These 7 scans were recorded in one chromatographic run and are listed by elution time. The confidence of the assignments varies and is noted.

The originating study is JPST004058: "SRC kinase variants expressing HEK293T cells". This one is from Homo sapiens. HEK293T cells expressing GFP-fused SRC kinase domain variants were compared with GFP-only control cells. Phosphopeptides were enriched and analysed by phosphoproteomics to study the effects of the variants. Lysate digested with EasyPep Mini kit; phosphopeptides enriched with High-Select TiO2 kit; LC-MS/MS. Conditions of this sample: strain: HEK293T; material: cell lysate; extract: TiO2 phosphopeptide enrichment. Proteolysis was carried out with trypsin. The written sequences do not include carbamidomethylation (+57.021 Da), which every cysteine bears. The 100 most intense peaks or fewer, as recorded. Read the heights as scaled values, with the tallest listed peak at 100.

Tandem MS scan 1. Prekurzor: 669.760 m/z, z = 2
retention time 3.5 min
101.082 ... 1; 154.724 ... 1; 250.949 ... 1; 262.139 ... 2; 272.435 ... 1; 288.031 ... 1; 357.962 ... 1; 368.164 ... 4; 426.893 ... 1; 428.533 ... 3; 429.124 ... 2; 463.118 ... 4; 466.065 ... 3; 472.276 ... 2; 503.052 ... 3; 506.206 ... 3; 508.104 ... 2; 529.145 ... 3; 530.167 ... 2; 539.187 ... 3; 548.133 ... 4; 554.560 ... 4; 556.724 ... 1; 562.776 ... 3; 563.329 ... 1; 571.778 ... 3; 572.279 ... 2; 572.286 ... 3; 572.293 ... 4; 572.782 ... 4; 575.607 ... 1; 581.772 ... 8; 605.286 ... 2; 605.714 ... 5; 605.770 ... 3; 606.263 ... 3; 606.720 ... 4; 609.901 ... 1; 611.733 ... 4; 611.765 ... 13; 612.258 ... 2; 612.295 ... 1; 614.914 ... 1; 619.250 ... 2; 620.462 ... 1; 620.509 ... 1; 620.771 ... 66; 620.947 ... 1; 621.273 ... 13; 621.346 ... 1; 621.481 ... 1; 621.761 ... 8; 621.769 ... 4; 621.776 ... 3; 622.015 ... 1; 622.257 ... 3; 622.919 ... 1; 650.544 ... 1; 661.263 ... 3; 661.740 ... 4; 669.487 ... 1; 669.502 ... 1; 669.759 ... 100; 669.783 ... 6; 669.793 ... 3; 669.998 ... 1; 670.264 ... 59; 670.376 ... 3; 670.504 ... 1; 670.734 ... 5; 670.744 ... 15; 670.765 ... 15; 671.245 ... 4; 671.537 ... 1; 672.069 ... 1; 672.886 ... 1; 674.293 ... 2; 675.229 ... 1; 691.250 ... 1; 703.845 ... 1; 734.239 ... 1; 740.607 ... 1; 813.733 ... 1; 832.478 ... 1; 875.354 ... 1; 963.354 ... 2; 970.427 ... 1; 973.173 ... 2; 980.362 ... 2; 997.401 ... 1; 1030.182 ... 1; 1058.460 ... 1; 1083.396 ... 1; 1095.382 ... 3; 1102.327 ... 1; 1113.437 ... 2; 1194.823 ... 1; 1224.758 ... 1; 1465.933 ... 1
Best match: RSS[+79.9663]RS[+79.9663]VEDDK, probability 0.70; alternatively RS[+79.9663]SRS[+79.9663]VEDDK, probability 0.15; alternatively RS[+79.9663]S[+79.9663]RSVEDDK, probability 0.10
Source protein: Dual specificity protein kinase CLK3 (CLK3, P49761) | Protein's organism: Homo sapiens
Annotation (top candidate): 262.139 [y(2)], 368.164 [b(6)-H3PO4++], 506.206 [y(4)], 539.187 [b(8)++], 605.286 [y(5)], 620.771 [parent-H3PO4++], 621.273 [parent-H3PO4++ 13C], 669.759 [parent++], 674.293 [y(6)-H3PO4], 734.239 [b(5)], 997.401 [y(8)-H3PO4], 1095.382 [y(8)]

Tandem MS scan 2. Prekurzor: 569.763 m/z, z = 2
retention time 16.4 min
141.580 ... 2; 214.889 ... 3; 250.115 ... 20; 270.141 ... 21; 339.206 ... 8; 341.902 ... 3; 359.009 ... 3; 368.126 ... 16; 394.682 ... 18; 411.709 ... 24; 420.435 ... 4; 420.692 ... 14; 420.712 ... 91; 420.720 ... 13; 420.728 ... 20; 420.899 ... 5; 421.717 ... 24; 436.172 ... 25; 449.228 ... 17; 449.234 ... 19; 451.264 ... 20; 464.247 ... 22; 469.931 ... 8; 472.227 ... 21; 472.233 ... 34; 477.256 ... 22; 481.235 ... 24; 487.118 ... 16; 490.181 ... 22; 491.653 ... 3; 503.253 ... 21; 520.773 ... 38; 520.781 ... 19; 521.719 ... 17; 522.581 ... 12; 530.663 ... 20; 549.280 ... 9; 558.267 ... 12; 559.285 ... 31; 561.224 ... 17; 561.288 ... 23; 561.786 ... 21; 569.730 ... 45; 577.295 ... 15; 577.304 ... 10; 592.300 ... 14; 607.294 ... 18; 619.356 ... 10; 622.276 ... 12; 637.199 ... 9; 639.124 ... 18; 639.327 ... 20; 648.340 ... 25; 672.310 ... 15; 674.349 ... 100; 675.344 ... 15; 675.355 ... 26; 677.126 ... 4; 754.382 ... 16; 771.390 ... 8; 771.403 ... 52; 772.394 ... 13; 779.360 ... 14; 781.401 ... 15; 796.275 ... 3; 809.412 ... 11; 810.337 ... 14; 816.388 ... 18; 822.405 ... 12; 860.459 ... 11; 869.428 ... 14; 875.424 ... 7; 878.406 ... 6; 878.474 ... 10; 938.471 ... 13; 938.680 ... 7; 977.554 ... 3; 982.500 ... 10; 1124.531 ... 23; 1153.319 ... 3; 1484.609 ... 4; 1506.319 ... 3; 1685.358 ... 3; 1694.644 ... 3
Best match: SLS[+79.9663]PPQSQSK, probability 0.95
Theoretical neutral mass: 1137.5067 Da | Share of listed intensity explained: 33% | Source protein: BAR/IMD domain-containing adapter protein 2 (BAIAP2, Q9UQB8) | Protein's organism: Homo sapiens
Annotation: 270.141 [b(3)-H3PO4], 368.126 [b(3)], 420.712 [y(8)-H3PO4++], 449.234 [y(4)], 464.247 [b(5)-H3PO4], 477.256 [y(9)-H3PO4++], 520.773 [parent-H3PO4++], 559.285 [y(5)-H2O], 577.295 [y(5)], 674.349 [y(6)], 675.355 [y(6) 13C], 754.382 [y(7)-NH3], 771.403 [y(7)]

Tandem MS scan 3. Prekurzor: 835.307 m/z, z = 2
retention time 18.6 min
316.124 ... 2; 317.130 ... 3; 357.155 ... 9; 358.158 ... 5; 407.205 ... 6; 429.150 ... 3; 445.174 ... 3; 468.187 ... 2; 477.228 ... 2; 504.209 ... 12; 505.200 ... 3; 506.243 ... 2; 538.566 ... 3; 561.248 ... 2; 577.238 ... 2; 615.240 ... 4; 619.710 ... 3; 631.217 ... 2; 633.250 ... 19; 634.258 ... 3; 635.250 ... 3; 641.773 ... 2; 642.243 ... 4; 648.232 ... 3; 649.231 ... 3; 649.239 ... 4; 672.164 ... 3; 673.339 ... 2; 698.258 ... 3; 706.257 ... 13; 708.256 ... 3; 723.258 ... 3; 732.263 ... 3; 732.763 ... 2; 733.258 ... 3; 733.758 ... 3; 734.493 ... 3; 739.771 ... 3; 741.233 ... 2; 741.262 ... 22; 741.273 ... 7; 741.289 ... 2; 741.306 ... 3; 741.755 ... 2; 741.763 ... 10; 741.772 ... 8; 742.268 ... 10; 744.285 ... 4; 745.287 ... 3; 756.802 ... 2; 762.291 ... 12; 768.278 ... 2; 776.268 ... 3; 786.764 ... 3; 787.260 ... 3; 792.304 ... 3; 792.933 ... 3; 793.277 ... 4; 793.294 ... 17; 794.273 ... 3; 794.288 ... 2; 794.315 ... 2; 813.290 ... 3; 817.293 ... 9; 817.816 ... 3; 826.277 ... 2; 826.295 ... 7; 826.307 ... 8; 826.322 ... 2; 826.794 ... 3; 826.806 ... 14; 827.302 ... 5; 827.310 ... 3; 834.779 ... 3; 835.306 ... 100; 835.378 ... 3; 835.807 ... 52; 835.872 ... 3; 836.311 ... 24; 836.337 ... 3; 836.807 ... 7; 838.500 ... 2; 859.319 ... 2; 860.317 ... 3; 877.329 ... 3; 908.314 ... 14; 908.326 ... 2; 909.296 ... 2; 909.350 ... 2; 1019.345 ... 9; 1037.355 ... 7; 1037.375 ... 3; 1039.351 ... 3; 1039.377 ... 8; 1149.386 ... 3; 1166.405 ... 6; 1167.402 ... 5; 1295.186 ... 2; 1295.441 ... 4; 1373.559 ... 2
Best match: STWEEEDSGY[+79.9663]GSSR, probability 0.98
Theoretical neutral mass: 1668.5941 Da | Share of listed intensity explained: 67% | Source protein: Pre-mRNA-splicing factor ATP-dependent RNA helicase PRP16 (DHX38, Q92620) | Protein's organism: Homo sapiens
Annotation: 357.155 [b(3)-H2O], 358.158 [b(3)-H2O 13C], 445.174 [internal-WEE], 504.209 [b(4)], 615.240 [b(5)-H2O], 631.217 [y(5)-H2O], 633.250 [b(5)], 634.258 [b(5) 13C], 648.232 [y(11)++], 649.239 [y(5)], 706.257 [y(6)], 732.263 [y(12)-H2O++], 732.763 [y(12)-H2O++ 13C], 733.258 [y(12)-H2O++ 13C2], 733.758 [y(12)-H2O++ 13C3], 741.262 [y(12)++], 744.285 [b(6)-H2O], 745.287 [b(6)-H2O 13C], 762.291 [b(6)], 776.268 [y(7)-NH3], 793.294 [y(7)], 826.295 [parent-H2O++], 826.794 [parent-H2O++ 13C], 826.806 [parent-NH3++], 827.302 [parent-NH3++ 13C], 827.310 [parent-NH3++ 13C], 835.306 [parent++], 835.807 [parent++ 13C], 836.311 [parent++ 13C2], 836.807 [parent++ 13C3], 859.319 [b(7)-H2O], 877.329 [b(7)], 908.314 [y(8)], 1019.345 [y(9)-H2O], 1037.355 [y(9)], 1149.386 [y(10)-NH3], 1166.405 [y(10)], 1167.402 [y(10) 13C], 1295.441 [y(11)]

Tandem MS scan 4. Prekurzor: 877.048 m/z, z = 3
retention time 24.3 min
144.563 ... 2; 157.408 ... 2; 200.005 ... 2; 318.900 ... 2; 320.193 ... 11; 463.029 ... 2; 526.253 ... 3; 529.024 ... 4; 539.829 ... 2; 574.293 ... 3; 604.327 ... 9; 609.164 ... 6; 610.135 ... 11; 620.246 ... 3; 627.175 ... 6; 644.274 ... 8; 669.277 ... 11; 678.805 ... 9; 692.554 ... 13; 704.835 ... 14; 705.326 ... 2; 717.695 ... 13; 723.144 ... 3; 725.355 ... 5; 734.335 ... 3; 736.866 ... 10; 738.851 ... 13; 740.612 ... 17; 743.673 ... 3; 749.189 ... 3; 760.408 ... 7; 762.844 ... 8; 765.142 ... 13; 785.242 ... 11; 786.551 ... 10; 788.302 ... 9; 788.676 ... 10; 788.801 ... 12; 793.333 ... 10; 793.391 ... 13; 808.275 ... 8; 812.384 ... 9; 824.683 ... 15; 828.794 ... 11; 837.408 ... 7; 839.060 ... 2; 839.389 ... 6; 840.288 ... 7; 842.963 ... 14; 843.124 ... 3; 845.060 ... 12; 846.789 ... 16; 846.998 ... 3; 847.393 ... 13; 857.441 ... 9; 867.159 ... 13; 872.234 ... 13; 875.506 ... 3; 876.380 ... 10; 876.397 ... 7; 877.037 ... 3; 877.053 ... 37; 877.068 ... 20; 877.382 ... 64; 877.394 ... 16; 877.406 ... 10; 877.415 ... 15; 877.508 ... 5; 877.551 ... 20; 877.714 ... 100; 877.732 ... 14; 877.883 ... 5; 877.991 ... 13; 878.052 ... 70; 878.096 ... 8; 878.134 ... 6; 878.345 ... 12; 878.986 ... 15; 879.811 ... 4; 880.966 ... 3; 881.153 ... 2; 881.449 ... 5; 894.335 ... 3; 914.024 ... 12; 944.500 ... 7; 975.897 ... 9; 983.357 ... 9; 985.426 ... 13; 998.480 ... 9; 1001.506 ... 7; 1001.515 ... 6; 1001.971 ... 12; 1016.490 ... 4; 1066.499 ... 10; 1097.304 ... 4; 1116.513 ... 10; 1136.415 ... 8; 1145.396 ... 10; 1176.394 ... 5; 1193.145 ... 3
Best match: AS[+79.9663]SDGEGTMSRPASVDGSPVSPSTNR, probability 0.45; alternatively ASS[+79.9663]DGEGTMSRPASVDGSPVSPSTNR, probability 0.40
Source protein: Insulin receptor substrate 1 (IRS1, P35568) | Protein's organism: Homo sapiens
Annotation (top candidate): 574.293 [y(5)], 609.164 [b(6)-H2O], 627.175 [b(6)], 760.408 [y(7)], 785.242 [b(8)], 857.441 [y(8)], 877.037 [parent+++], 975.897 [b(20)-H2O++], 1001.506 [y(10)], 1001.971 [y(20)++], 1066.499 [y(21)++], 1116.513 [y(11)]

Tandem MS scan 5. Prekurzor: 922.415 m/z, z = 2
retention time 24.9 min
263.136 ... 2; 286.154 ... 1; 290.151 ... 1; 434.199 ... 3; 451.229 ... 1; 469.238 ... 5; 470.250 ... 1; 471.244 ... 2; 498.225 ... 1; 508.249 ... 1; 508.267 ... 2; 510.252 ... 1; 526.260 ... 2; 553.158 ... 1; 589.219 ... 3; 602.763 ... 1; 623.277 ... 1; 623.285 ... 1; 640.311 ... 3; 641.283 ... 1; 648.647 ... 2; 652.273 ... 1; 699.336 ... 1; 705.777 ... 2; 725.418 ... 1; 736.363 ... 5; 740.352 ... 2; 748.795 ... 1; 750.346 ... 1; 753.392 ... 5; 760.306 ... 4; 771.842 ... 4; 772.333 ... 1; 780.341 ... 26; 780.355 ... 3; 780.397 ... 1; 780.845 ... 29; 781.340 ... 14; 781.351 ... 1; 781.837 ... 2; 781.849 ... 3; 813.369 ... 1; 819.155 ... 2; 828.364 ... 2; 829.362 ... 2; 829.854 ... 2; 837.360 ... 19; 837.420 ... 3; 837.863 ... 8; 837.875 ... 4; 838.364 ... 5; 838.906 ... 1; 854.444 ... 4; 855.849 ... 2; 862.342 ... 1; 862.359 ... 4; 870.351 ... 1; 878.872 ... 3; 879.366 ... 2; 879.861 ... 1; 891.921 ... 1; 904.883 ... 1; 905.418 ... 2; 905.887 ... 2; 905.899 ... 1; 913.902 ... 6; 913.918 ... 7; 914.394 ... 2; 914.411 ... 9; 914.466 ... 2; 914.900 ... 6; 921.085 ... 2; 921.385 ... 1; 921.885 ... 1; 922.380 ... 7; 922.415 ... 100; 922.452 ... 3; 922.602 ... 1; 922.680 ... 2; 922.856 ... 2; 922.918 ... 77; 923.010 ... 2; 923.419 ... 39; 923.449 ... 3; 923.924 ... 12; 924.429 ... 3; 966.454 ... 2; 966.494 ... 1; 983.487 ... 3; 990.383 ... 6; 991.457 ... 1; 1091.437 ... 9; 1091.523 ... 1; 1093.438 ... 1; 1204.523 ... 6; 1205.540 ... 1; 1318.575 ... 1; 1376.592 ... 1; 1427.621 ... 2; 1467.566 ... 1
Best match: VANPSGNLTETY[+79.9663]VQDR, probability 0.99
Theoretical neutral mass: 1842.8149 Da | Share of listed intensity explained: 53% | Source protein: Filamin-A (FLNA, P21333) | Protein's organism: Homo sapiens
Annotation: 290.151 [y(2)], 451.229 [b(5)-H2O], 469.238 [b(5)], 508.249 [b(6)-H2O], 526.260 [b(6)], 602.763 [y(9)++], 623.277 [b(7)-NH3], 640.311 [b(7)], 736.363 [b(8)-NH3], 753.392 [b(8)], 760.306 [y(5)], 771.842 [y(13)-NH3++], 780.341 [y(13)++], 780.845 [y(13)++ 13C], 781.340 [y(13)++ 13C2], 781.351 [y(13)++ 13C2], 781.837 [y(13)++ 13C3], 828.364 [y(14)-H2O++], 837.360 [y(14)++], 837.420 [b(9)-NH3], 837.863 [y(14)++ 13C], 838.364 [y(14)++ 13C2], 854.444 [b(9)], 913.902 [parent-NH3++], 914.411 [parent-NH3++ 13C], 922.415 [parent++], 966.454 [b(10)-NH3], 983.487 [b(10)], 990.383 [y(7)], 1091.437 [y(8)], 1204.523 [y(9)], 1318.575 [y(10)]

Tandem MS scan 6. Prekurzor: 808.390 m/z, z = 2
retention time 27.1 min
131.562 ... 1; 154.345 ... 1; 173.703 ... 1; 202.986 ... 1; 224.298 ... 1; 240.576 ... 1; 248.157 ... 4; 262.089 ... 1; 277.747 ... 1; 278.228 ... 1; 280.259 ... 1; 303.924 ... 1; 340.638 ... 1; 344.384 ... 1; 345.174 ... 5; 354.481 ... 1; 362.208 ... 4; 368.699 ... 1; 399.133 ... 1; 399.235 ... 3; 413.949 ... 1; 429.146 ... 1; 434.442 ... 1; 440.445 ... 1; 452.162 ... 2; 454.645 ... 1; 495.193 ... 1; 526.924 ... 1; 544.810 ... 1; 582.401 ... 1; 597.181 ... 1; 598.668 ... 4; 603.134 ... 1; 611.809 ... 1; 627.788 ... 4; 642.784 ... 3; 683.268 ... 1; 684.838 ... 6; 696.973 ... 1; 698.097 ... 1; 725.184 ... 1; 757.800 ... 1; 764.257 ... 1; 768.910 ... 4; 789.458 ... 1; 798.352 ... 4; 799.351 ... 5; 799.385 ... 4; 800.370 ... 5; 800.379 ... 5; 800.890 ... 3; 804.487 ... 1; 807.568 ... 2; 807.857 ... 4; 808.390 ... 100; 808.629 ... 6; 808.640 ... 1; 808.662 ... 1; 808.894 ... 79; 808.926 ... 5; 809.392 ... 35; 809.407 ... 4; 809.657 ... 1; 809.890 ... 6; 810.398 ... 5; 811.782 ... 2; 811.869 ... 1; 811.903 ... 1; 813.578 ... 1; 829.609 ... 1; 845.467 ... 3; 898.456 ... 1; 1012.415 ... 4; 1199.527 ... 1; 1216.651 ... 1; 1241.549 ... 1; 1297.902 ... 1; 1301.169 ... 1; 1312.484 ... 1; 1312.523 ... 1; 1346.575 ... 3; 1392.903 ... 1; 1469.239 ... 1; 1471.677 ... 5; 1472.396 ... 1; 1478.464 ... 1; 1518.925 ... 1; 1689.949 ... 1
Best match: IREEY[+79.9663]EQILNTK, probability 0.90
Theoretical neutral mass: 1614.7655 Da | Share of listed intensity explained: 36% | Source protein: Akirin-1 (AKIRIN1, Q9H9L7) | Protein's organism: Homo sapiens
Annotation: 248.157 [y(2)], 345.174 [y(3)-NH3], 362.208 [y(3)], 399.235 [b(3)], 627.788 [b(9)++], 799.385 [parent-H2O++], 808.390 [parent++], 845.467 [y(7)], 1199.527 [y(9)-H2O], 1346.575 [y(10)]

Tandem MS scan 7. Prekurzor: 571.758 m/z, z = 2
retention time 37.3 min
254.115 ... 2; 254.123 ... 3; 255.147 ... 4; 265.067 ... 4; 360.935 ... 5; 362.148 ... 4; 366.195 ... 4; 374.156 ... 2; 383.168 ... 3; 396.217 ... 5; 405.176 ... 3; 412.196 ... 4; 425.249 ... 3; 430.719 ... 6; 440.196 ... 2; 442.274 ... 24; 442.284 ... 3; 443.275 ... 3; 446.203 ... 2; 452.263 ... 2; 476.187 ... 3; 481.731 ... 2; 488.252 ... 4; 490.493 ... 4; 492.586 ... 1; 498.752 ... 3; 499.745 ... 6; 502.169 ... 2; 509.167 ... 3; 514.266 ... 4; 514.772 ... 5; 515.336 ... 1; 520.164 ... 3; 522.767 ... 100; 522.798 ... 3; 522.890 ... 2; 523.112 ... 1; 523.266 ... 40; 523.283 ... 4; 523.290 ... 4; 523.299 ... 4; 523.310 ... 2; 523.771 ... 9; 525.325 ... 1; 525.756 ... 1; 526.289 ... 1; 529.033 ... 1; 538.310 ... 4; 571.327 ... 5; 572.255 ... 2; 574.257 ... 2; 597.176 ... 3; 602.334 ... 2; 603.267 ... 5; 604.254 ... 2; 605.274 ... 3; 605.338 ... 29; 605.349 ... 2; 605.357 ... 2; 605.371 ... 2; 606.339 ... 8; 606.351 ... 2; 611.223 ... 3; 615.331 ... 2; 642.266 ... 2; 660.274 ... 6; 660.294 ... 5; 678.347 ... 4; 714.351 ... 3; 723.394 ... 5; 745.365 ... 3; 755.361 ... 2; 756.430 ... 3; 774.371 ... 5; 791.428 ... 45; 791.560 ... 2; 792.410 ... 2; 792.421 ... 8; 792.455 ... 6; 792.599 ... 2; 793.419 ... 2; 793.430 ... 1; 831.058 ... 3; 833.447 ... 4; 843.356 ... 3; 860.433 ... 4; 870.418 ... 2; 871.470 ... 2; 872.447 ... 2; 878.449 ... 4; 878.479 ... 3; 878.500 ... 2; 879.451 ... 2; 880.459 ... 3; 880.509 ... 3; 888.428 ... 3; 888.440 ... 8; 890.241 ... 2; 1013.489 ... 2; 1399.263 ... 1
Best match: S[+79.9663]PSWYGIPR, probability 0.98
Theoretical neutral mass: 1141.4958 Da | Share of listed intensity explained: 47% | Source protein: General transcription factor II-I (GTF2I, P78347) | Protein's organism: Homo sapiens
Annotation: 254.115 [b(3)-H3PO4], 255.147 [y(2)-NH3], 396.217 [y(6)++], 425.249 [y(4)-NH3], 430.719 [y(7)-H2O++], 440.196 [b(4)-H3PO4], 442.274 [y(4)], 443.275 [y(4) 13C], 488.252 [y(8)++], 520.164 [b(4)-H2O], 522.767 [parent-H3PO4++], 603.267 [b(5)-H3PO4], 605.338 [y(5)], 660.274 [b(6)-H3PO4], 791.428 [y(6)], 860.433 [y(7)-H2O], 870.418 [b(8)-H3PO4], 878.449 [y(7)], 879.451 [y(7) 13C]